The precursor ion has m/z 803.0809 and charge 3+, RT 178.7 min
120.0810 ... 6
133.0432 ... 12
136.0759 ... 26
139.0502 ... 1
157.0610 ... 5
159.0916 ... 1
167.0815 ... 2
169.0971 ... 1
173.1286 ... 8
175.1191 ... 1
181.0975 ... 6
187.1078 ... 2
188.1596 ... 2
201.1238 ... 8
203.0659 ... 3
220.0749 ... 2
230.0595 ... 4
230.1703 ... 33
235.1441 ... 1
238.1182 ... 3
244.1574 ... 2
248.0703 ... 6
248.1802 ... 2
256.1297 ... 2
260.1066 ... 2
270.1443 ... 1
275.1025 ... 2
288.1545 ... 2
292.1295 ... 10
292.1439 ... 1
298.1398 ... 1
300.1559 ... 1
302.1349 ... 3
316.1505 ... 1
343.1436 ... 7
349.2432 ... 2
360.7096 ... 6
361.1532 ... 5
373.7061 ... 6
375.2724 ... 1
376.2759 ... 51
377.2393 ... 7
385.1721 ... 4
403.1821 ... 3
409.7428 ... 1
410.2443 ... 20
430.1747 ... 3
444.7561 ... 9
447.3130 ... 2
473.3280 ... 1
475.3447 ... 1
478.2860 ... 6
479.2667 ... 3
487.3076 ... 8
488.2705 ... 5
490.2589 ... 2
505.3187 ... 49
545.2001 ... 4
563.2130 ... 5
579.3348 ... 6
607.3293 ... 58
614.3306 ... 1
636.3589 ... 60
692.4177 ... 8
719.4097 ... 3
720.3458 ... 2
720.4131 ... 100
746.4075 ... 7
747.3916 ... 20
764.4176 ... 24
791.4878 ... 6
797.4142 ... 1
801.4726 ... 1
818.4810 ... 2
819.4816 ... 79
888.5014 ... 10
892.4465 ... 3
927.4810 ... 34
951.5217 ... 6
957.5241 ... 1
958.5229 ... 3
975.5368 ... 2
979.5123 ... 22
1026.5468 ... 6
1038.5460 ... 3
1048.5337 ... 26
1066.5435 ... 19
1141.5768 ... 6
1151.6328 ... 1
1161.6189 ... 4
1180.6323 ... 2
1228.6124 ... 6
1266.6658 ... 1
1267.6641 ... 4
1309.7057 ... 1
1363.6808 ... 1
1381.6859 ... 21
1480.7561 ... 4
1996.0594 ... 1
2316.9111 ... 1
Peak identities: 376.2759 (y1+ +K(tmt)), 505.3187 (y2+ +E), 636.3589 (y3+ +M), 764.4176 (y4+ +Q), 927.4810 (y5+ +Y), 1026.5468 (y6+ +V), 1141.5768 (y7+ +D), 1228.6124 (y8+ +S), 377.2393 (b1+ +(tmt)-F), 478.2860 (b2+ +T), 607.3293 (b3+ +E), 720.4131 (b4+ +L), 819.4816 (b5+ +V), 979.5123 (b6+ +C(cam)), 1066.5435 (b7+ +S), 1266.6658 (b9+ +LS), 1381.6859 (b10+ +D), 1480.7561 (b11+ +V), 487.3076 (y2-H2O+), 244.1574 (y2-H2O++), 746.4075 (y4-H2O+), 747.3916 (y4-NH3+), 373.7061 (y4-H2O++), 892.4465 (y13-NH3++), 801.4726 (b5-H2O+), 1048.5337 (b7-H2O+), 1161.6189 (b8-H2O+), 1363.6808 (b10-H2O+), 349.2432 (a1+), 579.3348 (a3+), 692.4177 (a4+), 791.4878 (a5+), 951.5217 (a6+), 1038.5460 (a7+), 173.1286 (int. SL-CO), 201.1238 (int. SL), 203.0659 (int. SD), 220.0749 (int. C(cam)S-CO), 230.0595 (int. C(cam)S-H2O), 248.0703 (int. C(cam)S), 260.1066 (int. VC(cam)), 270.1443 (int. SLS-H2O), 288.1545 (int. SLS), 292.1295 (int. YQ), 298.1398 (int. LSD-H2O), 302.1349 (int. SDV), 316.1505 (int. LSD), 343.1436 (int. C(cam)SL-H2O), 361.1532 (int. C(cam)SL), 403.1821 (int. SLSD), 120.0810 (imm(F)), 133.0432 (imm(C(cam))), 136.0759 (imm(Y)), 230.1703 (intact tag)
Potential peptides:
1) (tmt)-FTELVC(cam)SLSDVYQMEK(tmt) - very high
Share of listed intensity explained: 85%
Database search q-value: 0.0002
Protein: Protein-tyrosine kinase 2-beta (PTK2B, Q14289)
Taxon: Homo sapiens
Neutral mass: 2406.221 Da
Order taken from the database: none

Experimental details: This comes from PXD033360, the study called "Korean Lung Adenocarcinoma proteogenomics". The biological source of the sample is Homo sapiens. The sample: material: lung tissue; clinical group: never-smoker lung adenocarcinoma without EGFR or ALK alteration; extract: tryptic peptides, high-pH reversed-phase fraction, global proteome; fraction: 13. Proteins were cut into peptides with trypsin. MS/MS on Q Exactive, fragmentation by HCD.